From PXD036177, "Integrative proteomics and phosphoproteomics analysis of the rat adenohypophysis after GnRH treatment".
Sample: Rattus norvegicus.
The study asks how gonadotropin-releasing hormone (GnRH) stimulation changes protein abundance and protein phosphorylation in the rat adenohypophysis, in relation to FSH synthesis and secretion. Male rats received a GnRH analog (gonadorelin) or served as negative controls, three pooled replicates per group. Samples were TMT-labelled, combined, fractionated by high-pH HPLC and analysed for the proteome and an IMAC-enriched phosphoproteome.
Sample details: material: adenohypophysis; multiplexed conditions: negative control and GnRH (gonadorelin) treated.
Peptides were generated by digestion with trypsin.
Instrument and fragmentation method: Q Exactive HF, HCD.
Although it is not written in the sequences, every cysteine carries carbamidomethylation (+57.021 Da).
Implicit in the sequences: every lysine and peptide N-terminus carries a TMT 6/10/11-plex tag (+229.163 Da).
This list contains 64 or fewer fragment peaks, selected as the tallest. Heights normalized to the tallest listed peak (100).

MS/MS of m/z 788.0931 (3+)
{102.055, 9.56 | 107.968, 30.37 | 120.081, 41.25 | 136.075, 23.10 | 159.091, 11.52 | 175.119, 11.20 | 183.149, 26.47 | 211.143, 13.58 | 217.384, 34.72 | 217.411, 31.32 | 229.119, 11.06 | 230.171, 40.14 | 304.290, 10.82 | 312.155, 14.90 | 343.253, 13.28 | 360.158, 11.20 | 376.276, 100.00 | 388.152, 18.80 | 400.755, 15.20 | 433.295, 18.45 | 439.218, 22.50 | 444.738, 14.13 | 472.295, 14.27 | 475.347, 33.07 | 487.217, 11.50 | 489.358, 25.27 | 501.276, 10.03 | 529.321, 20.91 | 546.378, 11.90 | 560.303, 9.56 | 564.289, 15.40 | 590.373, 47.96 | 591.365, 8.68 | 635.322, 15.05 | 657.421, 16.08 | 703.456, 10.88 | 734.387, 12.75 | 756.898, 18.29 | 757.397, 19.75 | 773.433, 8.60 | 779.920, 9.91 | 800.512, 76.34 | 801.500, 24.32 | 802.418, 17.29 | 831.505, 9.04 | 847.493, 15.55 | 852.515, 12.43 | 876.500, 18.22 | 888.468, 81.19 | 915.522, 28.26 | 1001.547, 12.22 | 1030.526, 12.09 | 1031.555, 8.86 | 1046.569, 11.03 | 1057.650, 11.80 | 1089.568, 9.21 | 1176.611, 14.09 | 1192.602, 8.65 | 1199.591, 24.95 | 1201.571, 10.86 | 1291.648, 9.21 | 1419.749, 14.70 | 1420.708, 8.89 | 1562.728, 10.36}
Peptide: LEGPFN(+0.98)IESVMDPIDVK
Confidence: 99%
Peaks accounted for:
{102.055, 9.56 (immonium E) | 107.968, 30.37 (unknown) | 120.081, 41.25 (immonium F) | 136.075, 23.10 (unknown) | 159.091, 11.52 (unknown) | 175.119, 11.20 (unknown) | 183.149, 26.47 (int PI-CO) | 211.143, 13.58 (int PI) | 217.384, 34.72 (unknown) | 217.411, 31.32 (unknown) | 229.119, 11.06 (int N(+0.98)I) | 230.171, 40.14 (intact tag) | 304.290, 10.82 (unknown) | 312.155, 14.90 (unknown) | 343.253, 13.28 (b1) | 360.158, 11.20 (int PFN(+0.98)) | 376.276, 100.00 (y1) | 388.152, 18.80 (unknown) | 400.755, 15.20 (y5++) | 433.295, 18.45 (unknown) | 439.218, 22.50 (unknown) | 444.738, 14.13 (unknown) | 472.295, 14.27 (b2) | 475.347, 33.07 (y2) | 487.217, 11.50 (unknown) | 489.358, 25.27 (unknown) | 501.276, 10.03 (unknown) | 529.321, 20.91 (b3) | 546.378, 11.90 (unknown) | 560.303, 9.56 (unknown) | 564.289, 15.40 (unknown) | 590.373, 47.96 (y3) | 591.365, 8.68 (unknown) | 635.322, 15.05 (unknown) | 657.421, 16.08 (unknown) | 703.456, 10.88 (y4) | 734.387, 12.75 (unknown) | 756.898, 18.29 (unknown) | 757.397, 19.75 (unknown) | 773.433, 8.60 (b5) | 779.920, 9.91 (unknown) | 800.512, 76.34 (y5) | 801.500, 24.32 (unknown) | 802.418, 17.29 (unknown) | 831.505, 9.04 (unknown) | 847.493, 15.55 (unknown) | 852.515, 12.43 (unknown) | 876.500, 18.22 (unknown) | 888.468, 81.19 (b6) | 915.522, 28.26 (y6) | 1001.547, 12.22 (b7) | 1030.526, 12.09 (unknown) | 1031.555, 8.86 (unknown) | 1046.569, 11.03 (y7) | 1057.650, 11.80 (unknown) | 1089.568, 9.21 (unknown) | 1176.611, 14.09 (unknown) | 1192.602, 8.65 (unknown) | 1199.591, 24.95 (b9-H2O) | 1201.571, 10.86 (unknown) | 1291.648, 9.21 (unknown) | 1419.749, 14.70 (unknown) | 1420.708, 8.89 (unknown) | 1562.728, 10.36 (unknown)}